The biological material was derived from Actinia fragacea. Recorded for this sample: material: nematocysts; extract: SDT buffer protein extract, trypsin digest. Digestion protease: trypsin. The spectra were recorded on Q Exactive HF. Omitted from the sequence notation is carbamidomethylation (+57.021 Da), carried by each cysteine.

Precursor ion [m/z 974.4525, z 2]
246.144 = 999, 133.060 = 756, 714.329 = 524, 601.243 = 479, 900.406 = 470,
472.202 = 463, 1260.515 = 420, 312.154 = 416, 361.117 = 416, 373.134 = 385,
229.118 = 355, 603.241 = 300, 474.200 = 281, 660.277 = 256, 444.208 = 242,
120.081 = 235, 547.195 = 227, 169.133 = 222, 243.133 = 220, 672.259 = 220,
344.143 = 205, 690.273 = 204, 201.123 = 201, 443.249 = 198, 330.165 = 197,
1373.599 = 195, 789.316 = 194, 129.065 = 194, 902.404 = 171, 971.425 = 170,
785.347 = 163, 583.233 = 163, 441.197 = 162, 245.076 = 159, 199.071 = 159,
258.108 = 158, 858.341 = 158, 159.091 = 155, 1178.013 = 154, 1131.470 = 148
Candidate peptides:
* GAEDVELWCAEIESLLN (prob. 0.99)
Modified residues: only the fixed ones
Chemical formula: C84H130N20O31S
Monoisotopic mass: 1946.8932 Da
Precursor error: -1.4 ppm
Explained intensity: 76%
Bonds covered: 12 of 16
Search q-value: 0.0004
Measured neutral mass: 1946.890 Da
Cleavage: one end was not made by the enzyme
Order not fixed by the main ion series: G1-A2, C9-A10, E13-L15
Annotation: b2 = 129.065, y1 = 133.060, W immonium = 159.091, SL internal = 201.123, y2-NH3 = 229.118, EL internal = 243.133, ED internal = 245.076, y2 = 246.144, b3 = 258.108, IES-H2O internal = 312.154, IES internal = 330.165, EDV internal = 344.143, CAE internal = 361.117, b4 = 373.134, IESL internal = 443.249, a5 = 444.208, b5 = 472.202, CAEI internal = 474.200, WCAE internal = 547.195, b6-H2O = 583.233, b6 = 601.243, b7 = 714.329, b8 = 900.406, b10 = 1131.470, b11 = 1260.515, b12 = 1373.599